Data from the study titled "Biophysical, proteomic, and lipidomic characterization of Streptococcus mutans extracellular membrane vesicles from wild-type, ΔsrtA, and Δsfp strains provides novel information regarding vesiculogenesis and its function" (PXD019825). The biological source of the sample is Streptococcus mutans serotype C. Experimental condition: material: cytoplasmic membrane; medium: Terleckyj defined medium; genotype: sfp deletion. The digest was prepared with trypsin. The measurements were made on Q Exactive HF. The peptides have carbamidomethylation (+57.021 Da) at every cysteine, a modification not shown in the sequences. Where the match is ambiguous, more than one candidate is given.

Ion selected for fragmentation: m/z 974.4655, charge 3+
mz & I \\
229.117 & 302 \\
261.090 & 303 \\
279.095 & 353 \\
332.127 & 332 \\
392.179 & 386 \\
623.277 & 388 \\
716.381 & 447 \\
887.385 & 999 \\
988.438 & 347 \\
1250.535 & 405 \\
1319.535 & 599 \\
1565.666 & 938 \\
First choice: DVAAHETYTFDSIDLIAMEIYDLLY 60%
Marked peaks:
ion	m/z
internal ID	229.117
internal ME	261.090
internal YD	279.095
internal AME	332.127
internal IYD	392.179
b6	623.277
b8	887.385
b9	988.438
b11	1250.535
b12-H2O	1319.535
b14	1565.666